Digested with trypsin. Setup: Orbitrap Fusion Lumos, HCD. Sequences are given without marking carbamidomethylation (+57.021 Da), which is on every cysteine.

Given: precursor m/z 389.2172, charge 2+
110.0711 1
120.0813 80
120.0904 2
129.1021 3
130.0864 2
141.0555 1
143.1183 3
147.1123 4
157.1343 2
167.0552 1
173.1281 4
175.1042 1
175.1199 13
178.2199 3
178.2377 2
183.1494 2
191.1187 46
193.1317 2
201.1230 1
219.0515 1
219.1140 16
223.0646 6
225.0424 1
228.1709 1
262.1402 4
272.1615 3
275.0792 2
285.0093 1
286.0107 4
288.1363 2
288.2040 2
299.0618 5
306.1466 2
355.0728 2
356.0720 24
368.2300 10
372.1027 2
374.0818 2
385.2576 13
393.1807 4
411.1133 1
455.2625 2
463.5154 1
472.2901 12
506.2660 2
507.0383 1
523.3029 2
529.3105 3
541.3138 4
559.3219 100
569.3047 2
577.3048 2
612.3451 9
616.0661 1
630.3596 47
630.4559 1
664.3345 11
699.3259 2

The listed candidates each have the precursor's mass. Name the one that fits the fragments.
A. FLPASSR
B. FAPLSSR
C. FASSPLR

C = FASSPLR.

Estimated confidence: 0.99
Peak annotations:
mz,ion
175.1199,y1
288.2040,y2
385.2576,y3
472.2901,y4
559.3219,y5
630.3596,y6
219.1140,b2
306.1466,b3
393.1807,b4
368.2300,y3-NH3
455.2625,y4-NH3
541.3138,y5-H2O
612.3451,y6-H2O
288.1363,b3-H2O
191.1187,a2
120.0813,immonium F